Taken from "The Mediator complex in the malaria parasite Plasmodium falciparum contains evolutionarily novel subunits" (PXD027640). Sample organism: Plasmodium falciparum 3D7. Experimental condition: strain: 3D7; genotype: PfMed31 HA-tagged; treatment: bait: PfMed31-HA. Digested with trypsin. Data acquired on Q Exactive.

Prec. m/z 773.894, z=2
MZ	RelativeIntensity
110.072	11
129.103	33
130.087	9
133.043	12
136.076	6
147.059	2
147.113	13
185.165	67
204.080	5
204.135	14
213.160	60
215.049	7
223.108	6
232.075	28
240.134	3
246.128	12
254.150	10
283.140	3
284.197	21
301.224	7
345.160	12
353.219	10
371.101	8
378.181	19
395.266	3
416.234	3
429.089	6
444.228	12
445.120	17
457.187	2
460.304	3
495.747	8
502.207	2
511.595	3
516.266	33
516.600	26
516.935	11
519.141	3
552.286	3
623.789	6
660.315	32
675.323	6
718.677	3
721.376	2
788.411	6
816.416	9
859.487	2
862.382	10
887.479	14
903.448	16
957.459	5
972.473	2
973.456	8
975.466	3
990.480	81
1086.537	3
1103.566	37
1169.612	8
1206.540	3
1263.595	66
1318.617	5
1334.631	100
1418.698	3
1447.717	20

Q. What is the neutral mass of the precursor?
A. 1545.773 Da, found by subtracting 1.00728 from the m/z and multiplying the difference by 2.

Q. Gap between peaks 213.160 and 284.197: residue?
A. The gap amounts to 71.037; the matching residue is alanine (A) at residue mass 71.037.

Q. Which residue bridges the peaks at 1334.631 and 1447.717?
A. Here the gap is 113.086, a match for leucine or isoleucine (L/I) with its residue mass of 113.084.

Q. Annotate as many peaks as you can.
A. 147.113 (y1 +K) | 204.135 (y2 +G) | 378.181 (y3 +C[Propionamide]) | 660.315 (y6 +PGQ) | 816.416 (y7 +R) | 903.448 (y8 +S) | 990.480 (y9 +S) | 495.747 (y9²⁺) | 1103.566 (y10 +I) | 552.286 (y10²⁺) | 1263.595 (y11 +C[Carbamidomethyl]) | 1334.631 (y12 +A) | 1447.717 (y13 +L) | 213.160 (b2 +VL) | 284.197 (b3 +A) | 444.228 (b4 +C[Carbamidomethyl]) | 887.479 (b8) | 1169.612 (b11 +PGQ) | 129.103 (y1-H2O) | 130.087 (y1-NH3) | 972.473 (y9-H2O) | 973.456 (y9-NH3) | 1086.537 (y10-NH3) | 623.789 (y11-NH3²⁺) | 185.165 (a2) | 416.234 (a4) | 859.487 (a8) | 204.080 (int AC[Carbamidomethyl]-CO) | 232.075 (int AC[Carbamidomethyl]) | 283.140 (int PGQ) | 345.160 (int LAC[Carbamidomethyl]) | 457.187 (int PGQC[Propionamide]) | 133.043 (imm. C(cam))

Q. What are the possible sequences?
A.
* VLAC[Carbamidomethyl]ISSRPGQC[Propionamide]GK (fairly high)

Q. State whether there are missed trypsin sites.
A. No site was missed.

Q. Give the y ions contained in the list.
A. y1, y2, y3, y6, y7, y8, y9, y10, y11, y12 and y13.

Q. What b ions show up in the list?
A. b2, b3, b4, b8 and b11.

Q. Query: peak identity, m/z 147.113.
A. The peak at m/z 147.113 is y1: the last residue (K), charge 1+.